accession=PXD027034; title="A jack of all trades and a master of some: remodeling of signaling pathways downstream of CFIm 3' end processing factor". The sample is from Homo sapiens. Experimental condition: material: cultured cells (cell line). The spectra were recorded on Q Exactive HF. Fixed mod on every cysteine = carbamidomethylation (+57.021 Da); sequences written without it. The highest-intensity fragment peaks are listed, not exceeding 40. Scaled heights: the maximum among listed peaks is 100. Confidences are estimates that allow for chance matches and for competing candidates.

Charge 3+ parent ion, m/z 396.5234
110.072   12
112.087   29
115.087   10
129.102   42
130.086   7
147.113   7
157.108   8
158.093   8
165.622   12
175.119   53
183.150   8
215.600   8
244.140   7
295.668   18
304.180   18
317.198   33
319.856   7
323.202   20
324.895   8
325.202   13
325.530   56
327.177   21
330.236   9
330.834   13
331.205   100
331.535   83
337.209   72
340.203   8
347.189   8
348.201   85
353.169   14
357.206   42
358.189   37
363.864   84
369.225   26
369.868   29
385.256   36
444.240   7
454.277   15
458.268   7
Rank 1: RRS(ph)RS(ph)PIR 0.50; alternatively RRS(ph)RS(ph)PLR 0.50
I/L variants: identical fragment masses.
Labelled peaks (top candidate):
ion	m/z
R-NH3 immonium	112.09
b2²⁺	157.11
y1-NH3	158.09
y1	175.12
b5-H3PO4²⁺	353.17
precursor-H3PO4³⁺	363.86
y3	385.26
y4-H3PO4	454.28